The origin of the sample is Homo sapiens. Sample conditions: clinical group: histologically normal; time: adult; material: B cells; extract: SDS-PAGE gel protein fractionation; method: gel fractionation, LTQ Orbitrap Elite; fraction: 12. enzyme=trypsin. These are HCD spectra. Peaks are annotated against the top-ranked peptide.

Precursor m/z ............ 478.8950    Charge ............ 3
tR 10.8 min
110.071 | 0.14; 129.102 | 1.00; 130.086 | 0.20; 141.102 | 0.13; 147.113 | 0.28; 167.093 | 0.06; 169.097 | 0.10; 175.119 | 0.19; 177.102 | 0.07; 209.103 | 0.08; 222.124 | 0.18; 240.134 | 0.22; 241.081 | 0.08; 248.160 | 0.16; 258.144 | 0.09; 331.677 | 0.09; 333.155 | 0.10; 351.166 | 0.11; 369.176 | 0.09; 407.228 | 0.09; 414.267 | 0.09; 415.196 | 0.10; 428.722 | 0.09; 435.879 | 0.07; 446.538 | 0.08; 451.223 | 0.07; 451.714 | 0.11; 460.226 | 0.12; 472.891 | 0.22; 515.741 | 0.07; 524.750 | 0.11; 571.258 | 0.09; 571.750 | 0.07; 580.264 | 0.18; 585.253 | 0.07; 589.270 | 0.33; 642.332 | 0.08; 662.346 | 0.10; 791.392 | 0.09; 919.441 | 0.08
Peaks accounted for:
y1	147.113
y2	248.160
y5	662.346
y5++	331.677
y6	791.392
y7	919.441
y7++	460.226
y8++	524.750
y9++	589.270
y10+++	435.879
b2	258.144
y1-H2O	129.102
y1-NH3	130.086
y7-H2O++	451.223
y7-NH3++	451.714
y8-H2O++	515.741
y9-H2O++	580.264
b2-H2O	240.134
b3-H2O	369.176
b9-H2O++	585.253
parent-H2O+++	472.891
int(EER)	415.196
Best hit: EKEEQEERETK, probability 99%
Error: -0.2 ppm
Precursor neutral mass: 1433.663 Da
Stretches of unproven order: E7-E9